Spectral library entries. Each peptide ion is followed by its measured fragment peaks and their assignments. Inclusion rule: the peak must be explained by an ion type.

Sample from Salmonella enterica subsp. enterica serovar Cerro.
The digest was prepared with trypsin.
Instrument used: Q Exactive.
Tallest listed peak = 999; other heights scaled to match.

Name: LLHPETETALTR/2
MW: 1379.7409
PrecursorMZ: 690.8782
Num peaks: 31
102.055 22 imm(E)
110.072 999 imm(H)
157.133 32 internal AL-CO
158.093 21 y1-NH3
175.119 99 y1
185.129 19 internal AL
199.108 29 internal PE-CO
199.181 43 a2
215.139 17 internal LT
223.156 18 internal LH-CO
227.103 46 internal PE
227.176 16 b2
231.099 15 internal ET
235.119 126 internal HP
251.150 51 internal LH
259.141 19 y2-NH3
328.150 17 internal PET
346.224 136 b3-H2O
364.234 546 b3
460.288 16 y4
500.260 28 y9-H2O(2+)
509.264 87 y9(2+)
561.337 55 y5
568.789 242 y10-H2O(2+)
577.793 184 y10(2+)
791.423 110 y7
920.468 74 y8
999.506 23 y9-H2O
1000.492 29 y9-NH3
1017.521 978 y9
1154.589 38 y10
P(correct): 99%